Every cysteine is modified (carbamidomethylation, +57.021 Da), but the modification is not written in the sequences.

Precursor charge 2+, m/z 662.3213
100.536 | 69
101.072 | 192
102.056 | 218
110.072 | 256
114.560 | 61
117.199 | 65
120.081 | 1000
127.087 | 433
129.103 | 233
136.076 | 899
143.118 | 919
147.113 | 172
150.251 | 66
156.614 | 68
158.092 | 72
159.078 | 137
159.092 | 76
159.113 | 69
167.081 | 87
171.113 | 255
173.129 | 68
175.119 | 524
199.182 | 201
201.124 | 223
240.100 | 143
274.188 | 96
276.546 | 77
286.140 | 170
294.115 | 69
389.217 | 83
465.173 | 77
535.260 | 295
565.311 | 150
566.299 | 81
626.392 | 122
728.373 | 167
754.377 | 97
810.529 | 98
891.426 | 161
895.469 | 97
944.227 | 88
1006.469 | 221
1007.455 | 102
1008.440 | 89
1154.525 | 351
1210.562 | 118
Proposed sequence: LGFDYYAYGVR (prob. 99%)
Modifications: none; Calculated monoisotopic mass: 1322.6295 Da; Error: -1.1 ppm; Intensity explained: 49%; Backbone bonds with an ion: 8 of 10; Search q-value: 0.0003; Protein match: HTH-type quorum-sensing regulator RhlR (rhlR, P54292); Position in protein: 38-48; Stretches of unproven order: A7-G9
Matched peaks: [(120.081, "immonium F"), (136.076, "immonium Y"), (143.118, "a(2)"), (158.092, "y(1)-NH3"), (171.113, "b(2)"), (175.119, "y(1)"), (274.188, "y(2)"), (565.311, "y(5)"), (728.373, "y(6)"), (891.426, "y(7)"), (1006.469, "y(8)"), (1210.562, "y(10)")]

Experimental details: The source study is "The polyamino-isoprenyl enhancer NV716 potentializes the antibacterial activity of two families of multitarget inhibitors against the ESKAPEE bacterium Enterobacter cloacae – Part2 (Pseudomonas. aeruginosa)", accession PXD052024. Species sampled: Pseudomonas aeruginosa BWHPSA046. The sample: strain: PAO1; material: total cell lysate; extract: streptavidin enrichment of desthiobiotin-clicked proteins. Proteins were digested with trypsin. The mass spectrometer used for acquisition was Q Exactive Plus. The software merged each recognised isotope cluster into one peak at charge 1.